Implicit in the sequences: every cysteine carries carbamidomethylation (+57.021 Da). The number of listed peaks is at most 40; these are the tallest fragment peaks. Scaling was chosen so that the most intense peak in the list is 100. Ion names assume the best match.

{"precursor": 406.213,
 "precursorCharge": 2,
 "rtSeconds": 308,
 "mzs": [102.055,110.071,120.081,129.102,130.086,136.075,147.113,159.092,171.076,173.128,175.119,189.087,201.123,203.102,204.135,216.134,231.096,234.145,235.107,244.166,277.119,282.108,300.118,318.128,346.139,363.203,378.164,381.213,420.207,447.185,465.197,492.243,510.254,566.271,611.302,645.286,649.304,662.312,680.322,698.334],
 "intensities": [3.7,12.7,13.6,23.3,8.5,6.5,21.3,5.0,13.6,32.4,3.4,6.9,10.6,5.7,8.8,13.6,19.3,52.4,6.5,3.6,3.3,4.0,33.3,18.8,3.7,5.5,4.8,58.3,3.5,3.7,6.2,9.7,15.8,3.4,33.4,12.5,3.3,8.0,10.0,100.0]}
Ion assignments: y1 +K 147.113 | y2 +S 234.145 | y3 +F 381.213 | y4 +E 510.254 | y5 +T 611.302 | y6 +S 698.334 | b2 +IS 201.123 | y1-H2O 129.102 | y1-NH3 130.086 | y2-H2O 216.134 | y3-H2O 363.203 | y4-H2O 492.243 | y6-H2O 680.322 | a2 173.128 | int. ST-H2O 171.076 | int. ST 189.087 | int. TE-CO 203.102 | int. TE 231.096 | int. FS 235.107 | int. EF 277.119 | int. STE-H2O 300.118 | int. STE 318.128 | int. TEF 378.164 | int. STEF 465.197 | immonium E 102.055 | immonium F 120.081
Rank 1: ISTEFSK
Chance of being right: 99%
Mods: none
Calculated monoisotopic mass: 810.4123 Da
Bond coverage: 6 of 6
Precursor neutral mass: 810.411 Da
Order not shown by the fragments: none

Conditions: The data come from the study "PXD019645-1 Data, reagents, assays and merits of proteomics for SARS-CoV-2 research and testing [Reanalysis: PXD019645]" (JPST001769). The peptides result from digestion with trypsin. The instrument in this experiment was Orbitrap Fusion Lumos.